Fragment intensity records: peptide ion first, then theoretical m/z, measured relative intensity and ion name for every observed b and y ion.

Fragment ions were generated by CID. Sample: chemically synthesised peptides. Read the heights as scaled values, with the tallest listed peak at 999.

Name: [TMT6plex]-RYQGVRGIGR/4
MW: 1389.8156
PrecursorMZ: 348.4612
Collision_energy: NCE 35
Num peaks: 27
116.57 25 y2++
173.12 37 y3++
175.12 200 y1+
193.64 137 b1++
232.14 999 y2+
238.82 12 y7+++
275.17 87 b2++
279.68 100 y5++
281.50 12 y8+++
329.21 986 y6++
330.53 924 b6+++
335.86 162 y9+++
339.20 162 b3++
357.72 674 y7++
367.71 350 b4++
386.27 37 b1+
387.23 137 b8+++
402.25 500 y4+
406.24 562 b9+++
417.25 350 b5++
421.75 312 y8++
495.30 50 b6++
503.28 150 y9++
523.81 50 b7++
549.33 125 b2+
558.35 37 y5+
608.86 25 b9++

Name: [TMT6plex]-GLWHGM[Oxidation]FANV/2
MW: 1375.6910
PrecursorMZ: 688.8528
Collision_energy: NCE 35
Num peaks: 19
232.13 10 y2+
287.19 10 b1+
390.72 40 b5++
400.28 40 b2+
450.23 20 y4+
464.24 120 b6++
489.22 30 y8++
537.77 290 b7++
545.76 60 y9++
573.29 310 b8++
586.36 470 b3+
597.27 10 y5+
630.31 999 b9++
654.29 50 y6+
723.41 130 b4+
780.44 30 b5+
791.35 40 y7+
927.47 40 b6+
1145.58 10 b8+

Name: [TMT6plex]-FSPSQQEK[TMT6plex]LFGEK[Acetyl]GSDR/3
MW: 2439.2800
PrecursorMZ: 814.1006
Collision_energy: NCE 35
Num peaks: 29
290.15 10 y2+
377.18 130 y3+
434.20 50 y4+
464.27 140 b2+
604.30 210 y5+
648.36 20 b4+
695.89 250 b8++
704.39 290 y10++
733.35 30 y6+
752.43 300 b9++
768.91 90 y11++
776.41 80 b5+
790.37 150 y7+
825.97 110 b10++
832.94 30 y12++
854.48 120 b11++
896.97 20 y13++
904.47 90 b6+
919.00 400 b12++
937.44 170 y8+
940.49 30 y14++
989.02 430 y15++
1004.05 90 b13++
1032.56 519 b14++
1033.52 200 b7+
1050.52 140 y9+
1076.08 40 b15++
1133.59 999 b16++
1407.78 20 y10+

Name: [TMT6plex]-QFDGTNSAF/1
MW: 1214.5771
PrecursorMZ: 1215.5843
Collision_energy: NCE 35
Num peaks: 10
358.23 60 b1+
505.30 100 b2+
620.32 999 b3+
677.35 70 b4+
711.29 10 y7+
778.39 130 b5+
858.36 30 y8+
892.44 290 b6+
979.47 290 b7+
1050.51 529 b8+

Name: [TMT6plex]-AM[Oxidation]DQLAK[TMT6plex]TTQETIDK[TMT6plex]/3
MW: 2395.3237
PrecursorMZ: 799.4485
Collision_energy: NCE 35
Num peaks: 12
376.28 714 y1+
491.30 143 y2+
563.27 285 b3+
616.86 143 b7++
705.43 285 y4+
717.90 143 b9++
761.45 143 y9++
781.93 143 b10++
846.46 285 b11++
917.54 856 y12++
953.52 143 b13++
1011.03 999 b14++

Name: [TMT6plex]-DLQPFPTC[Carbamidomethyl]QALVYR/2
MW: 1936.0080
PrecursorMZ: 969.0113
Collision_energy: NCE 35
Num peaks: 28
338.18 30 y2+
345.20 330 b1+
437.25 30 y3+
458.28 260 b2+
505.76 10 y8++
550.33 30 y4+
554.28 20 y9++
586.34 799 b3+
621.37 20 y5+
676.34 20 y11++
683.39 50 b4+
740.37 10 y12++
749.43 30 y6+
830.46 320 b5+
909.46 70 y7+
1010.51 20 y8+
1028.56 30 b7+
1107.56 370 y9+
1188.59 10 b8+
1254.63 50 y10+
1316.65 30 b9+
1351.68 999 y11+
1387.69 20 b10+
1479.74 80 y12+
1500.77 30 b11+
1592.83 120 y13+
1599.84 30 b12+
1762.90 40 b13+

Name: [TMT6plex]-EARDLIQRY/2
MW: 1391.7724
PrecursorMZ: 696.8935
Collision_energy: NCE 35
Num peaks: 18
338.18 53 y2+
351.19 53 b4++
359.21 210 b1+
430.25 53 b2+
466.24 53 y3+
482.27 26 y7++
517.79 946 y8++
528.31 131 b7++
579.32 53 y4+
586.35 237 b3+
606.36 999 b8++
692.41 158 y5+
701.38 315 b4+
807.44 237 y6+
814.46 26 b5+
927.55 53 b6+
1034.57 158 y8+
1055.60 131 b7+

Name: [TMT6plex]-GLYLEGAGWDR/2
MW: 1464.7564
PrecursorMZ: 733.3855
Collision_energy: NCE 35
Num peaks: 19
287.19 170 b1+
290.15 10 y2+
400.28 280 b2+
476.23 20 y3+
533.25 70 y4+
563.34 480 b3+
604.28 60 y5+
661.31 999 y6+
676.42 430 b4+
790.35 220 y7+
805.47 859 b5+
862.49 260 b6+
903.43 290 y8+
933.52 310 b7+
990.55 370 b8+
1066.50 340 y9+
1176.63 90 b9+
1179.58 100 y10+
1291.65 649 b10+

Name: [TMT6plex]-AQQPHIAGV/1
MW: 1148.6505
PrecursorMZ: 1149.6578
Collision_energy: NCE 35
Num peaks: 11
429.27 70 b2+
496.29 20 y5+
557.32 470 b3+
593.34 80 y6+
654.38 20 b4+
721.40 10 y7+
791.44 529 b5+
849.46 20 y8+
904.52 999 b6+
975.56 729 b7+
1032.58 210 b8+

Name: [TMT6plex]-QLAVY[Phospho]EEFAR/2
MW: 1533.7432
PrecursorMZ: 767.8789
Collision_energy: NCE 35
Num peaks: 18
246.16 50 y2+
358.23 749 b1+
393.22 350 y3+
471.31 639 b2+
522.27 380 y4+
532.73 10 y8++
542.35 559 b3+
641.42 549 b4+
651.31 70 y5+
884.45 170 b5+
894.34 320 y6+
993.41 430 y7+
1013.49 410 b6+
1064.44 999 y8+
1142.53 559 b7+
1177.53 639 y9+
1289.60 330 b8+
1360.64 270 b9+

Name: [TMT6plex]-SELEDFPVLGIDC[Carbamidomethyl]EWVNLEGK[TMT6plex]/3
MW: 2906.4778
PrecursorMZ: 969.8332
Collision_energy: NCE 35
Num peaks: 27
376.28 217 y1+
433.30 434 y2+
562.34 391 y3+
675.42 217 y4+
688.37 130 b4+
789.47 999 y5+
796.40 43 y11++
803.40 261 b5+
824.91 87 y12++
881.46 261 y13++
888.54 391 y6+
930.99 43 y14++
950.47 739 b6+
1047.52 87 b7+
1053.05 43 y16++
1074.61 174 y7+
1110.56 43 y17++
1146.59 521 b8+
1175.09 608 y18++
1203.66 43 y8+
1259.67 391 b9+
1316.69 87 b10+
1429.78 261 b11+
1478.71 87 y10+
1544.80 43 b12+
1648.82 43 y12+
1833.88 43 b14+